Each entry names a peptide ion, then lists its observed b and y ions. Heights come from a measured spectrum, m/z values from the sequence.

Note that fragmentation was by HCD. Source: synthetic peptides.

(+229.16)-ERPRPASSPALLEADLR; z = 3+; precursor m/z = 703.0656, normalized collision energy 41
175.1190	36	y1
288.2030	100	y2
359.2128	5	b1
403.2299	2	y3
468.7825	2	b6(2+)
474.2671	4	y4
499.2875	2	y9(2+)
512.2985	1	b7(2+)
515.3139	4	b2
555.8145	1	b8(2+)
603.3097	3	y5
612.3667	2	b3
639.8594	14	b10(2+)
696.4015	9	b11(2+)
716.3937	5	y6
752.9435	5	b12(2+)
796.9414	2	y15(2+)
817.4648	7	b13(2+)
829.4778	4	y7
874.9919	3	y16(2+)
900.5149	3	y8
910.4968	12	b15(2+)
997.5677	7	y9
1084.5997	1	y10
1171.6317	2	y11
1339.7216	3	y13

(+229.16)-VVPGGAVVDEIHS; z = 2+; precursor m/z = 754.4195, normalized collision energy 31
243.1088	100	y2
329.2386	30	b1
356.1928	11	y3
428.3070	57	b2
485.2354	6	y4
525.3598	1	b3
582.3813	2	b4
600.2624	4	y5
639.4027	4	b5
699.3308	3	y6
701.8983	2	b12(2+)
710.4398	21	b6
809.5082	17	b7
908.5767	5	b8
1023.6036	6	b9
1080.5320	4	y11
1152.6462	11	b10
1179.6005	1	y12
1265.7302	5	b11

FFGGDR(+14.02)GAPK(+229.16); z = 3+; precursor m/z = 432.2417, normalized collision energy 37
237.1679	3	y2(2+)
295.1441	2	b2
376.2757	8	y1
386.2556	17	y5(2+)
443.7690	1	y6(2+)
472.2798	4	y7(2+)
473.3285	33	y2
500.7905	100	y8(2+)
544.3656	4	y3
574.3247	39	y9(2+)
601.3871	15	y4